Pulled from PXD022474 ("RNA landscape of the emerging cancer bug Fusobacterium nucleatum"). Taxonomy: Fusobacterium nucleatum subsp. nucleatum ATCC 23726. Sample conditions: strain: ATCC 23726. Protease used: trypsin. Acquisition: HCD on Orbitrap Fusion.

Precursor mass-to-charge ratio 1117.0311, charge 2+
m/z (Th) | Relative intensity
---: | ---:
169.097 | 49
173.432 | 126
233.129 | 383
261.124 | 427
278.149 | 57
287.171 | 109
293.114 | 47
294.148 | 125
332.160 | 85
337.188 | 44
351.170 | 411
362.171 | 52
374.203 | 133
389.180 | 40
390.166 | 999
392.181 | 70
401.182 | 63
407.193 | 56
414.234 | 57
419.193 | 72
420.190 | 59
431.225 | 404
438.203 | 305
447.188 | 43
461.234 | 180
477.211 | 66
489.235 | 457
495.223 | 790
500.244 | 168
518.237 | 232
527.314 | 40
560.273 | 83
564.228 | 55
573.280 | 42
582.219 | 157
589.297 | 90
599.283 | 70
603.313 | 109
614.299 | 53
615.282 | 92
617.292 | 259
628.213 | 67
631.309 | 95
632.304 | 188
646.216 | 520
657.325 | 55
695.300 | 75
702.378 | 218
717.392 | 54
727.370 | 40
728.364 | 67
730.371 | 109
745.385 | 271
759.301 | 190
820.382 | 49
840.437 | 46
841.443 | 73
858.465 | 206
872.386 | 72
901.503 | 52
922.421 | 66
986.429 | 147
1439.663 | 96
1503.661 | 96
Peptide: AGIPYEVPAYSVNIIC(triox)GSGM(ox)K (90%)
Modifications: trioxidation on C16 and oxidation on M20; Monoisotopic mass: 2232.0443 Da; Precursor error: +1.5 ppm; Bond coverage: 10 of 20; Taxon: Fusobacterium nucleatum; Stretches of unproven order: A1-E6, P8-V12, M20-K21
Ion assignments:
294.148,y2
351.170,y3
438.203,y4
495.223,y5
646.216,y6
759.301,y7
872.386,y8
986.429,y9
631.309,b6
730.371,b7
287.171,y3-CH4SO
374.203,y4-CH4SO
420.190,y4-H2O
431.225,y5-CH4SO
477.211,y5-H2O
582.219,y6-CH4SO
695.300,y13-NH3++
603.313,a6
702.378,a7
332.160,int. PAY
390.166,int. PYE
392.181,int. YEV
414.234,int. SVNI
419.193,int. PAYS
489.235,int. PYEV
632.304,int. PAYSVN
657.325,int. PYEVPA